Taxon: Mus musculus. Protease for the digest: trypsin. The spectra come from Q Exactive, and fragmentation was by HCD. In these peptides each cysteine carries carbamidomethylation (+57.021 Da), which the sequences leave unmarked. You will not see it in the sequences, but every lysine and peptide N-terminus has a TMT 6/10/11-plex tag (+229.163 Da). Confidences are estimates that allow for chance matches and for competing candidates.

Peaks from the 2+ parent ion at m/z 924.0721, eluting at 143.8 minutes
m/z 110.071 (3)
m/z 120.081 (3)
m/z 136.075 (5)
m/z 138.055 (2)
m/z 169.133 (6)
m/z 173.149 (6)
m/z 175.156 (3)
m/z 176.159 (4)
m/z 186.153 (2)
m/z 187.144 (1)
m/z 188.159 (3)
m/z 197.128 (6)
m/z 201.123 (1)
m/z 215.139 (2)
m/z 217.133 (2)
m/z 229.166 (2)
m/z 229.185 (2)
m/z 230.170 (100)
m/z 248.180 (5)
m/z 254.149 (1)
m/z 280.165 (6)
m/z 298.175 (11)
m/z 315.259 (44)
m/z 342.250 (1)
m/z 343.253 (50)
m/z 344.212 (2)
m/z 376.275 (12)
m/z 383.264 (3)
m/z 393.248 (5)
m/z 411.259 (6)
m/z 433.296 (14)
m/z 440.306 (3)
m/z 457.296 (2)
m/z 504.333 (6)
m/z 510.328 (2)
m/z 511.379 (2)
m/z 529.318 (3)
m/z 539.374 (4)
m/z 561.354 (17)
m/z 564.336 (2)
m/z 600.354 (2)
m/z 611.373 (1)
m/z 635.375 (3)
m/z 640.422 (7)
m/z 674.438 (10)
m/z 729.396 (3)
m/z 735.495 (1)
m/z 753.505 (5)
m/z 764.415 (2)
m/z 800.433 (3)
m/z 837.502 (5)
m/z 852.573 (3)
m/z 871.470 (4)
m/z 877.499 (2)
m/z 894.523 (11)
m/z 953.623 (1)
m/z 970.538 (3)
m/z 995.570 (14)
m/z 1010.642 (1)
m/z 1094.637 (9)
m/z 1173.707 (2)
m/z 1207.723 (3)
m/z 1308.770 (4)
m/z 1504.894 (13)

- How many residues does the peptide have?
  Residues: 14.

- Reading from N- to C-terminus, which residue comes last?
  Lysine, symbol K.

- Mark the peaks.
  136.08 -> imm Y, 169.13 -> internal PV-CO, 187.14 -> internal TI-CO, 197.13 -> internal PV, 201.12 -> internal VT, 215.14 -> internal TI, 230.17 -> whole tag, 280.17 -> internal PVT-H2O, 298.18 -> internal PVT, 315.26 -> a1, 343.25 -> b1, 376.28 -> y1, 411.26 -> internal PVTI, 433.30 -> y2, 440.31 -> b2, 504.33 -> y3, 510.33 -> internal PVTIV, 511.38 -> a3, 539.37 -> b3, 561.35 -> y4, 611.37 -> internal PVTIVT, 640.42 -> b4, 674.44 -> y5, 735.50 -> b5-H2O, 753.51 -> b5, 837.50 -> y6, 852.57 -> b6, 877.50 -> y7-NH3, 894.52 -> y7, 953.62 -> b7, 995.57 -> y8, 1010.64 -> b8, 1094.64 -> y9, 1173.71 -> b9, 1207.72 -> y10, 1308.77 -> y11, 1504.89 -> y13

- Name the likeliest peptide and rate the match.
  IPVTIVTGYLGAGK (very high)
Likely also present: IGEAEAAVIEAMGK, charge 2, m/z 924.02; its peaks: 529.32 -> b3, 564.34 -> y3, 600.35 -> b4, 635.38 -> y4, 729.40 -> b5, 764.42 -> y5, 800.43 -> b6, 871.47 -> b7, 970.54 -> b8